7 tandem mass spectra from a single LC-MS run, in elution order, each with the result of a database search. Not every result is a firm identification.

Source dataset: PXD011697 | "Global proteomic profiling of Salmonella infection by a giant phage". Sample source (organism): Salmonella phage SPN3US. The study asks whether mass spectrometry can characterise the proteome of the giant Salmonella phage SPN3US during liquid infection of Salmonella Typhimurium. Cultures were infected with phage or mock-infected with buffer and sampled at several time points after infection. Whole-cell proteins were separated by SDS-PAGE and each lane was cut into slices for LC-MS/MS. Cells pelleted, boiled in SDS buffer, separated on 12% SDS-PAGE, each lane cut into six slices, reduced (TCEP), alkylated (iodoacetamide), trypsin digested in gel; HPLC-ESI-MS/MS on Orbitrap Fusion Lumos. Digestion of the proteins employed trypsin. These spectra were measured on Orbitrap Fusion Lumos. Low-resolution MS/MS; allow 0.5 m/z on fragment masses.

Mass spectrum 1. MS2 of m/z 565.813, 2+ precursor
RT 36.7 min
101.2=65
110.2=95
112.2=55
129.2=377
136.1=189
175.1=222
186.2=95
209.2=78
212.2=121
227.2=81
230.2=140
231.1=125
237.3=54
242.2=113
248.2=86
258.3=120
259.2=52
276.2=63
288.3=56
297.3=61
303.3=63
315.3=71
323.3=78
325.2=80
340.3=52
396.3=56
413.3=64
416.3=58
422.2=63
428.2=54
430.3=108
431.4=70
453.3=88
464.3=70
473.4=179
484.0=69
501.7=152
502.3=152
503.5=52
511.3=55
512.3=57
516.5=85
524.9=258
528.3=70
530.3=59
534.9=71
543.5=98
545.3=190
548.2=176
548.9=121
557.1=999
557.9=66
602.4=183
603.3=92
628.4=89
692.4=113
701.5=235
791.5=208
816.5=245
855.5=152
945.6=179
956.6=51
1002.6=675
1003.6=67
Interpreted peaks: 175.1 [y1 +R] | 288.3 [y2 +L] | 473.4 [y3 +K(+57.02)] | 602.4 [y4 +E] | 701.5 [y5 +V] | 816.5 [y6 +D] | 945.6 [y7 +E] | 1002.6 [y8 +G] | 186.2 [b2 +KG] | 315.3 [b3 +E] | 430.3 [b4 +D] | 956.6 [b8] | 464.3 [y7-H2O++] | 297.3 [b3-H2O] | 511.3 [b5-H2O] | 512.3 [b5-NH3] | 101.2 [a1] | 557.1 [p-H2O++] | 603.3 [y4 isotope] | 1003.6 [y8 isotope]
Best candidate: KGEDVEK(+57.02)LR
Assignment confidence: leaning

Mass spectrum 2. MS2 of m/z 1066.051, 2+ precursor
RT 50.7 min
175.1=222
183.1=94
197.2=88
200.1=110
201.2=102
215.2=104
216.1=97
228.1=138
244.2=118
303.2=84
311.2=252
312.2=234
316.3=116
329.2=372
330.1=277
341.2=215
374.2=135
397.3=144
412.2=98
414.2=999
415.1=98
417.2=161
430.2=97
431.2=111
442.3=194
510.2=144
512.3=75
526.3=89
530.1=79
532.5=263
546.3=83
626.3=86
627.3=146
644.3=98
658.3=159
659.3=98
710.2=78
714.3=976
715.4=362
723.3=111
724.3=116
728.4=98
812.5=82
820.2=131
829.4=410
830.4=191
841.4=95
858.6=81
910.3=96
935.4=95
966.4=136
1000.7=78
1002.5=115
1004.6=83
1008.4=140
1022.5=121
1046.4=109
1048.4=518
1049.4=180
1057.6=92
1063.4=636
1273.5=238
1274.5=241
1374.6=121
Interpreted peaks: 244.2 [y2 +PK] | 341.2 [y3 +P] | 714.3 [y6 +GC(+57.02)R] | 829.4 [y7 +N(+0.98)] | 966.4 [y8 +H] | 1063.4 [y9 +P] | 532.5 [y9++] | 1273.5 [y11 +PI] | 1374.6 [y12 +T] | 215.2 [b2 +IT] | 329.2 [b3 +N] | 442.3 [b4 +I] | 658.3 [b6 +TD] | 1046.4 [y9-NH3] | 1000.7 [y18-H2O++] | 197.2 [b2-H2O] | 311.2 [b3-H2O] | 526.3 [b5-NH3] | 841.4 [b8-NH3] | 414.2 [a4] | 715.4 [y6 isotope] | 830.4 [y7 isotope]
Best candidate: ITNITDVTPIPHN(+0.98)GC(+57.02)RPPK
Assignment confidence: fairly confident
Modified residues: deamidation on N13 and carbamidomethylation on C15 | Chemical formula: C92H151N27O29S | Explained intensity: 53% | Stretches of unproven order: I1-T2, T5-D6, P9-I10, G14-R16, P18-K19

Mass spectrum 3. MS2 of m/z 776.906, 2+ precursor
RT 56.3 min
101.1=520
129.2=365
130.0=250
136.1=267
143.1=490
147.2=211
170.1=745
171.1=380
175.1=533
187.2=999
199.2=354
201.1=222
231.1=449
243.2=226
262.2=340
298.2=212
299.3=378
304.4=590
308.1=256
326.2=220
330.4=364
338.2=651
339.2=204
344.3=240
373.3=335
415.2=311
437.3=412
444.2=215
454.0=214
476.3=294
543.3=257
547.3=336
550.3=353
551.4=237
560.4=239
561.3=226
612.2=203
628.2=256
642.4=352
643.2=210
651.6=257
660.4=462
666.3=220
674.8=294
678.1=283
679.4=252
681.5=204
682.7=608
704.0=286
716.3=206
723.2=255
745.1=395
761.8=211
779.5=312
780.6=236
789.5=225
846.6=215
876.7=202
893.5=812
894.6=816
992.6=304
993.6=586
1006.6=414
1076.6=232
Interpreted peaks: 175.1 [y1 +R] | 338.2 [y2 +Y] | 437.3 [y3 +V] | 550.3 [y4 +L] | 779.5 [y6 +TQ] | 893.5 [y7 +N] | 992.6 [y8 +V] | 299.3 [b3 +AVQ] | 560.4 [b5 +NM(+15.99)] | 660.4 [y5-H2O] | 543.3 [b5-NH3] | 143.1 [a2] | 136.1 [imm(Y)]
Best candidate: AVQNM(+15.99)VNTQLVYR via the M+1 peak
Assignment confidence: confident
Modified residues: oxidation on M5 | Chemical formula: C66H110N20O21S | Explained intensity: 25% | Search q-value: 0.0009 | From protein: Uncharacterized protein (SPN3US_0238, G5DEY1) | Residues: 201-213 | Taxon: Salmonella phage | Stretches of unproven order: A1-Q3, N4-M5, T8-Q9

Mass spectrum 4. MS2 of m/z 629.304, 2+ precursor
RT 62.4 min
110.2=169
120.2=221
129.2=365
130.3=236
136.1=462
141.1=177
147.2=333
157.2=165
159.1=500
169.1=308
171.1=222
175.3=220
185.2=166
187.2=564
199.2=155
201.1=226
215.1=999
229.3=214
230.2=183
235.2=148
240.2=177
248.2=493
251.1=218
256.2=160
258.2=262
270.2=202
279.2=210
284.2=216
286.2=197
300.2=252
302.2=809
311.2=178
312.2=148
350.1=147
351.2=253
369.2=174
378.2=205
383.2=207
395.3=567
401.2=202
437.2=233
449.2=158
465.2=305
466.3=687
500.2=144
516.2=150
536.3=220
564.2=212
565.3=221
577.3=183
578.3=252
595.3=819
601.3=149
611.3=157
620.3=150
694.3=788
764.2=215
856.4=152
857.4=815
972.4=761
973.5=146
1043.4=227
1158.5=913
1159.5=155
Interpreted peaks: 147.2 [y1 +K] | 248.2 [y2 +T] | 395.3 [y3 +F] | 466.3 [y4 +A] | 595.3 [y5 +E] | 694.3 [y6 +V] | 857.4 [y7 +Y] | 972.4 [y8 +D] | 1043.4 [y9 +A] | 1158.5 [y10 +N(+0.98)] | 215.1 [b2 +VN(+0.98)] | 286.2 [b3 +A] | 401.2 [b4 +D] | 564.2 [b5 +Y] | 129.2 [y1-H2O] | 378.2 [y3-NH3] | 449.2 [y4-NH3] | 577.3 [y5-H2O] | 578.3 [y5-NH3] | 383.2 [b4-H2O] | 187.2 [a2] | 258.2 [a3] | 536.3 [a5] | 620.3 [p-H2O++] | 120.2 [imm(F)] | 136.1 [imm(Y)] | 973.5 [y8 isotope] | 1159.5 [y10 isotope]
Best candidate: VN(+0.98)ADYVEAFTK
Assignment confidence: confident
Modified residues: deamidation on N2 | Chemical formula: C57H84N12O20 | Explained intensity: 59% | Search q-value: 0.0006 | Stretches of unproven order: none

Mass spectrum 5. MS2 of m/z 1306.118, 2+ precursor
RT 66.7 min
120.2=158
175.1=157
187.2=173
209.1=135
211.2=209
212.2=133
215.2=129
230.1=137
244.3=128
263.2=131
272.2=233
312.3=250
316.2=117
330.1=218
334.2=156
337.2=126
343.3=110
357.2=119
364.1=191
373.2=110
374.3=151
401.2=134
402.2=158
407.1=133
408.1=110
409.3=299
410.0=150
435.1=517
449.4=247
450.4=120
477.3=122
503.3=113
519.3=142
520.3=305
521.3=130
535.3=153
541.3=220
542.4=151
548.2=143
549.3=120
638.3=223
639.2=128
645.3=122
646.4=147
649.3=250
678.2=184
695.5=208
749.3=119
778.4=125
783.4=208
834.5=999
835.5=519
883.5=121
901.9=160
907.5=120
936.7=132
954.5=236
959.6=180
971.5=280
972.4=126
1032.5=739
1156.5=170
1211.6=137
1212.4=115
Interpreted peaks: 409.3 [y3 +FDK] | 638.3 [y5 +TQ] | 834.5 [y7 +PV] | 971.5 [y8 +H] | 1156.5 [y10 +GK] | 1032.5 [y17++] | 215.2 [b2 +IT] | 330.1 [b3 +D] | 477.3 [b4 +F] | 548.2 [b5 +A] | 645.3 [b6 +P] | 519.3 [y4-H2O] | 954.5 [y8-NH3] | 312.3 [b3-H2O] | 187.2 [a2] | 520.3 [a5 or y4-NH3] | 120.2 [imm(F)] | 835.5 [y7 isotope] | 972.4 [y8 isotope]
Best candidate: ITDFAPLYC(+57.02)DEEGKHPVTQFDK via the M+1 peak
Assignment confidence: fairly confident
Modified residues: carbamidomethylation on C9 | Chemical formula: C117H172N28O38S | Explained intensity: 43% | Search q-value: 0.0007 | Stretches of unproven order: I1-T2, L7-E12, G13-K14, P16-V17, T18-Q19, F20-K22

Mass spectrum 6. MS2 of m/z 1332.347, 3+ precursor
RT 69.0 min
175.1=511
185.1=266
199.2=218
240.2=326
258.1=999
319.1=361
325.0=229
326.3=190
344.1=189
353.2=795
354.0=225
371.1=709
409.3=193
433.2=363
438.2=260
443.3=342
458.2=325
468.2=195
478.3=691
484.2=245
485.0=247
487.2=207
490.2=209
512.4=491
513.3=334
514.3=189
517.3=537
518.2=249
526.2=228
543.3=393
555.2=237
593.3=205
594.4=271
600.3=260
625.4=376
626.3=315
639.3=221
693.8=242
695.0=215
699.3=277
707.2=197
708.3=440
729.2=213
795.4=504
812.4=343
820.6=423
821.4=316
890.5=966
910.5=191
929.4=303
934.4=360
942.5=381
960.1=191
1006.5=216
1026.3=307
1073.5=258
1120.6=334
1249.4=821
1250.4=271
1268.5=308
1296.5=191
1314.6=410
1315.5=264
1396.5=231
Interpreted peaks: 175.1 [y1 +R] | 593.3 [y5] | 707.2 [y6 +N] | 468.2 [y8++ +LN(+0.98)] | 594.4 [b5] | 326.3 [b6++ +G] | 708.3 [b7 +G] | 1268.5 [b21++]
Best candidate: YPFADGGIVLFC(+57.02)HYRYLAVEYLLVTVLN(+0.98)NLSSMR
Assignment confidence: doubtful
Competing matches: YPFADGGIVLFC(+57.02)HYRYLAVEYLLVTVLNNLSSMR via the M+1 peak - doubtful
The 1 Da shift has two readings: isotope or deamidation.

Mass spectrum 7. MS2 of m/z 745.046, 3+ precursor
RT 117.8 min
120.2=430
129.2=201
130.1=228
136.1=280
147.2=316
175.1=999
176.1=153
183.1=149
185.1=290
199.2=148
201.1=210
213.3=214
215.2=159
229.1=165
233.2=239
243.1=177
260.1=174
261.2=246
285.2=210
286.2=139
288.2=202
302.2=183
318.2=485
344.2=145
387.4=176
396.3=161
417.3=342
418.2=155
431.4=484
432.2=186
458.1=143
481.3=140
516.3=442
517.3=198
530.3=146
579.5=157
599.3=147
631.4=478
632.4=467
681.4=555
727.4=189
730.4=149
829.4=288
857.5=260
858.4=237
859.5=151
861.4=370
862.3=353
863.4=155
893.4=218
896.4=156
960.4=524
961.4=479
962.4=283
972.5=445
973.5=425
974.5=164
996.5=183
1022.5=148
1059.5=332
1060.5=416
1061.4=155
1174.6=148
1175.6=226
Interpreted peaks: 175.1 [y1 +R] | 288.2 [y2 +I] | 417.3 [y3 +E] | 1060.5 [y9] | 1174.6 [y10 +N] | 213.3 [b2 +VL] | 516.3 [b4 +RF] | 631.4 [b5 +D] | 1059.5 [b8 +FSH(+57.02)] | 530.3 [b8++] | 185.1 [a2 or b3++] | 120.2 [imm(F)] | 517.3 [b4 isotope] | 1061.4 [y9 isotope]
Best candidate: VLRFDFSH(+57.02)NEAMKPSEIR
Assignment confidence: leaning